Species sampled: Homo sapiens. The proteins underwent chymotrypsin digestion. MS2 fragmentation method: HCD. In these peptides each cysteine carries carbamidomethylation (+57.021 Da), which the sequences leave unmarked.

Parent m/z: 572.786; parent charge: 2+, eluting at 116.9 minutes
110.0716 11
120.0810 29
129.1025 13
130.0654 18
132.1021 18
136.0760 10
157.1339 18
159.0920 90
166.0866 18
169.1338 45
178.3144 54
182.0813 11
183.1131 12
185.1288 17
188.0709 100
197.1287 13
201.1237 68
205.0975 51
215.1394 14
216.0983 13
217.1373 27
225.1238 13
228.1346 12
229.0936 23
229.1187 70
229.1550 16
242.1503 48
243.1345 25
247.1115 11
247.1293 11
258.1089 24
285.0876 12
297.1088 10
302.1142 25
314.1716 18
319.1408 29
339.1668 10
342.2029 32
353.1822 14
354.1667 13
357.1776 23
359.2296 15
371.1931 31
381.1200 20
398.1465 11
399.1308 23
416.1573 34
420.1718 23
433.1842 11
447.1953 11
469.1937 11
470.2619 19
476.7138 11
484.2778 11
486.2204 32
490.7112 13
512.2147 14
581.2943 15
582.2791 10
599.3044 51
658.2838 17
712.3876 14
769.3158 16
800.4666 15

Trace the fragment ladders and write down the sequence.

With m/z 572.786 and charge 2+, the precursor has a neutral mass of 1143.557 Da.

Take water plus a proton (19.018) as the start and read the y series from the C-terminus:
y1 205.0975: +186.0797 = W
y2 319.1408: +114.0433 = N
y3 433.1842: +114.0434 = N
What remains between the final y ion and the whole peptide (MH+)? 711.38 = a gap, not read here

The b series is read from the N-terminus and starts from a proton (1.007):
b2 229.1187: +228.1114 = possibly D + L/I, or E + V, or M + P (order not shown)
b3 342.2029: +113.0842 = L/I
b4 470.2619: +128.0590 = Q
b5 599.3044: +129.0425 = E
b6 712.3876: +113.0832 = L/I
The whole peptide (MH+ - H2O) lies 414.17 above the last b ion, matching a gap, not read here

Sequence with mass gaps: [228.1114 Da]LQELNNW. Any L could be I.

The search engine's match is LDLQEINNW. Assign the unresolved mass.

LD weighs 228.111, for the gap of 228.1114.
The whole peptide comes to 1143.556 Da, against 1143.557 measured.

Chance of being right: 99%
Assigned peaks: 159.0920 [imm. W] | 201.1237 [a2] | 205.0975 [y1] | 229.1187 [b2] | 302.1142 [y2-NH3] | 319.1408 [y2] | 342.2029 [b3] | 353.1822 [int. LQE-H2O] | 357.1776 [int. DLQ] | 371.1931 [int. LQE] | 416.1573 [y3-NH3] | 433.1842 [y3] | 470.2619 [b4] | 484.2778 [int. LQEI] | 486.2204 [int. DLQE] | 581.2943 [b5-H2O] | 582.2791 [b5-NH3] | 599.3044 [b5] | 658.2838 [y5-NH3] | 712.3876 [b6]